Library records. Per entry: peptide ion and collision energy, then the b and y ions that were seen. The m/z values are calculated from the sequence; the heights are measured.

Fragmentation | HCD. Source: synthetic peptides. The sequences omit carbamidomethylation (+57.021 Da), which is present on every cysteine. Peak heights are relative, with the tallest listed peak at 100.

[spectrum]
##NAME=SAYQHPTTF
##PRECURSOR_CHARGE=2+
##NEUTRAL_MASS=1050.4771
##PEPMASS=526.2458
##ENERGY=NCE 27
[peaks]
• 159.076 → 56 b(2),
• 166.086 → 62 y(1),
• 267.134 → 38 y(2),
• 322.140 → 8 b(3),
• 368.182 → 2 y(3),
• 393.182 → 3 b(7)^2,
• 443.706 → 5 b(8)^2,
• 447.211 → 35 y(7)^2,
• 450.198 → 3 b(4),
• 465.234 → 28 y(4),
• 482.730 → 5 y(8)^2,
• 587.257 → 21 b(5),
• 602.293 → 23 y(5),
• 684.310 → 3 b(6),
• 730.352 → 18 y(6),
• 785.358 → 17 b(7),
• 886.405 → 19 b(8),
• 893.415 → 100 y(7),
• 964.452 → 9 y(8)

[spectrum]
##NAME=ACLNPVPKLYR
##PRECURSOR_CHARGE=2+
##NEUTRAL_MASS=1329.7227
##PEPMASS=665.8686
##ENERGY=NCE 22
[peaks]
• 175.119 → 6 y(1),
• 232.075 → 55 b(2),
• 338.182 → 5 y(2),
• 345.159 → 25 b(3),
• 436.771 → 8 y(7)^2,
• 451.266 → 4 y(3),
• 459.202 → 41 b(4),
• 493.793 → 32 y(8)^2,
• 550.335 → 42 y(9)^2,
• 556.255 → 4 b(5),
• 579.361 → 2 y(4),
• 630.350 → 14 y(10)^2,
• 655.323 → 18 b(6),
• 676.414 → 51 y(5),
• 775.482 → 4 y(6),
• 872.535 → 100 y(7),
• 880.471 → 2 b(8),
• 986.578 → 33 y(8),
• 993.555 → 3 b(9),
• 1099.662 → 16 y(9),
• 1156.618 → 3 b(10)

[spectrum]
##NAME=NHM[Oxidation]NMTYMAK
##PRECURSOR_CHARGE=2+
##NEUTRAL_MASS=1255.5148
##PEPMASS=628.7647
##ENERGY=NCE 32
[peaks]
• 147.113 → 55 y(1),
• 218.150 → 57 y(2),
• 252.109 → 100 b(2),
• 349.190 → 36 y(3),
• 373.141 → 9 b(6)^2,
• 399.145 → 10 b(3),
• 512.254 → 19 y(4),
• 571.743 → 44 y(9)^2,
• 613.301 → 10 y(5),
• 644.228 → 10 b(5),
• 744.342 → 11 y(6),
• 745.276 → 12 b(6),
• 858.385 → 37 y(7),
• 908.339 → 19 b(7),
• 1005.420 → 37 y(8),
• 1039.379 → 8 b(8),
• 1110.417 → 4 b(9)

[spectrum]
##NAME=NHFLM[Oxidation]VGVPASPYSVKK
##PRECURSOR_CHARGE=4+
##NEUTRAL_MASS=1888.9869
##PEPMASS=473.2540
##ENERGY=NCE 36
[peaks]
• 147.113 → 23 y(1),
• 252.109 → 45 b(2),
• 275.208 → 20 y(2),
• 326.187 → 11 y(9)^3,
• 330.152 → 55 b(5)^2,
• 361.216 → 17 y(6)^2,
• 374.276 → 9 y(3),
• 399.178 → 65 b(3),
• 404.732 → 9 y(7)^2,
• 408.197 → 8 b(7)^2,
• 457.731 → 2 b(8)^2,
• 461.308 → 24 y(4),
• 488.777 → 42 y(9)^2,
• 506.258 → 2 b(9)^2,
• 512.262 → 100 b(4),
• 624.372 → 17 y(5),
• 659.297 → 71 b(5),
• 721.424 → 50 y(6),
• 758.365 → 7 b(6),
• 808.456 → 50 y(7),
• 815.387 → 29 b(7),
• 879.493 → 38 y(8),
• 914.455 → 7 b(8),
• 976.546 → 14 y(9)

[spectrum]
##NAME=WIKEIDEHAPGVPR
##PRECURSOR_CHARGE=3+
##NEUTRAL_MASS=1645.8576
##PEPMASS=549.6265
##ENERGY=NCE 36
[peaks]
• 175.119 → 7 y(1),
• 263.161 → 10 y(5)^2,
• 272.172 → 48 y(2),
• 300.171 → 3 b(2),
• 367.209 → 3 y(7)^2,
• 428.262 → 10 y(4),
• 431.730 → 3 y(8)^2,
• 489.244 → 3 y(9)^2,
• 525.314 → 100 y(5),
• 545.786 → 5 y(10)^2,
• 557.308 → 2 b(4),
• 596.352 → 28 y(6),
• 610.307 → 5 y(11)^2,
• 674.354 → 13 y(12)^2,
• 733.410 → 10 y(7),
• 785.419 → 4 b(6),
• 862.453 → 6 y(8),
• 914.462 → 7 b(7),
• 977.480 → 9 y(9),
• 1090.564 → 5 y(10),
• 1219.611 → 3 b(10)

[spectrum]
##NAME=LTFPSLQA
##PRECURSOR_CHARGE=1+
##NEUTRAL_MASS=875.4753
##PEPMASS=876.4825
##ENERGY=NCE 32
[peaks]
• 215.139 → 4 b(2),
• 218.114 → 22 y(2),
• 331.198 → 11 y(3),
• 362.207 → 3 b(3),
• 418.230 → 3 y(4),
• 515.282 → 100 y(5),
• 546.292 → 5 b(5),
• 659.376 → 5 b(6),
• 662.351 → 28 y(6)

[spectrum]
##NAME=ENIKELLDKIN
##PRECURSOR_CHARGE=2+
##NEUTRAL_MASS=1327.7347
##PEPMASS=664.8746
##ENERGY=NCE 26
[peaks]
• 133.061 → 30 y(1),
• 244.093 → 51 b(2),
• 246.145 → 34 y(2),
• 357.177 → 17 b(3),
• 374.240 → 26 y(3),
• 485.272 → 4 b(4),
• 486.790 → 13 y(8)^2,
• 489.267 → 19 y(4),
• 542.306 → 17 b(9)^2,
• 543.332 → 19 y(9)^2,
• 598.848 → 100 b(10)^2,
• 600.353 → 17 y(10)^2,
• 602.351 → 26 y(5),
• 614.314 → 19 b(5),
• 715.435 → 21 y(6),
• 727.398 → 21 b(6),
• 840.483 → 34 b(7),
• 844.477 → 38 y(7),
• 955.509 → 49 b(8),
• 972.572 → 43 y(8),
• 1083.604 → 45 b(9),
• 1196.688 → 11 b(10)

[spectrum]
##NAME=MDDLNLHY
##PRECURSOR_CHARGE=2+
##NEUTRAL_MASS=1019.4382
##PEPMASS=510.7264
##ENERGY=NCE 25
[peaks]
• 182.081 → 5 y(1),
• 247.075 → 40 b(2),
• 319.140 → 24 y(2),
• 362.102 → 24 b(3),
• 420.189 → 4 b(7)^2,
• 432.224 → 8 y(3),
• 475.186 → 3 b(4),
• 546.267 → 25 y(4),
• 589.229 → 2 b(5),
• 659.351 → 19 y(5),
• 702.313 → 2 b(6),
• 774.378 → 66 y(6),
• 839.372 → 3 b(7),
• 889.405 → 100 y(7)